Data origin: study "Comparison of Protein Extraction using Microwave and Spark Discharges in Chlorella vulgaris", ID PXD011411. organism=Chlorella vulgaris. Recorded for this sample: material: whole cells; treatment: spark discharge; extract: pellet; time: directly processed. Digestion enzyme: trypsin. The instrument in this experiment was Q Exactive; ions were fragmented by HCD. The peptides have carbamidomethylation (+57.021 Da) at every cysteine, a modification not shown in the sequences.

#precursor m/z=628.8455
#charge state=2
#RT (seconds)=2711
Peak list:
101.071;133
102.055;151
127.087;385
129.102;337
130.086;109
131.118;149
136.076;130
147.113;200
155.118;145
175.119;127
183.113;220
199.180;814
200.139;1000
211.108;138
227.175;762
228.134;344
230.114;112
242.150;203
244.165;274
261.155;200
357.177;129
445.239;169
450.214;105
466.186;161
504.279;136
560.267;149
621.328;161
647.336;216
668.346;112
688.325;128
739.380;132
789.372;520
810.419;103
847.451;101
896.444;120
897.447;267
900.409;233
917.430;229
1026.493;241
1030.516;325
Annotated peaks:
- 101.071: immonium Q
- 129.102: y1-H2O
- 130.086: y1-NH3
- 147.113: y1
- 199.180: a2
- 227.175: b2
- 230.114: internal QT
- 242.150: internal LQ
- 244.165: y2
- 445.239: y4
- 450.214: y8-H2O++
- 560.267: y5
- 688.325: y6
- 789.372: y7
- 900.409: y8-NH3
- 917.430: y8
- 1030.516: y9
Suggested sequence: LLLQTQDSNPK, probability 99%
Modified residues: none
Explained intensity: 50%
Species: Chlorella vulgaris